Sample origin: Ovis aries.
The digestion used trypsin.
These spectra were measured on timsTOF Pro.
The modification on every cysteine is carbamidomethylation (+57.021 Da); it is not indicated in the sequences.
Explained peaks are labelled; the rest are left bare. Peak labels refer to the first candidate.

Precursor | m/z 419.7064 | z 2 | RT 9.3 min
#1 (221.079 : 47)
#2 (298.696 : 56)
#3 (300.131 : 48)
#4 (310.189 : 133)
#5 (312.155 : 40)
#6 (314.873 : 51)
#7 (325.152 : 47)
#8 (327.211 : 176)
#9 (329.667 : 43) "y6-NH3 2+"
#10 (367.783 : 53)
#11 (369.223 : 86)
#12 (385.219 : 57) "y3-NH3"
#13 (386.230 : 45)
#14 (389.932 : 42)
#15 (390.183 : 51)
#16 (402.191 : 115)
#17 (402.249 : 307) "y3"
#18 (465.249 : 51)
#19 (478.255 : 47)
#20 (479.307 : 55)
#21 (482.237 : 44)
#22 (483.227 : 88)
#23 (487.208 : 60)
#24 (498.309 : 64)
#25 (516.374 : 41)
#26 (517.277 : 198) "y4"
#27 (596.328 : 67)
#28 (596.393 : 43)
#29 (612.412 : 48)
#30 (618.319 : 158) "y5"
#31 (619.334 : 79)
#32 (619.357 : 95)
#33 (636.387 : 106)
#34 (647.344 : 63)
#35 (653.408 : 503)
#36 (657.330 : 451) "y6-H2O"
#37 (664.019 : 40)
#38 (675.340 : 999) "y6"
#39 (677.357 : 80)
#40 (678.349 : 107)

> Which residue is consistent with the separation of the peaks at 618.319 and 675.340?
The difference is 57.021, which corresponds to glycine (G), residue mass 57.021.

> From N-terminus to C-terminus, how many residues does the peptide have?
7 residues in total.

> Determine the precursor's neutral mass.
Applying (m/z − 1.00728) × 2 yields 837.398 Da.

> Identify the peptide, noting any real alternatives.
1. YGTDLNR [almost certain]

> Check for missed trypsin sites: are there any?
None were missed.

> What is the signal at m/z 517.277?
m/z 517.277: y4, the last 4 residues (DLNR), charge 1+.

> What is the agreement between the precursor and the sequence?
Since the calculated m/z is 419.7063, the error works out to +0.2 ppm.

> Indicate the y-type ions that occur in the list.
y3, y4, y5 and y6.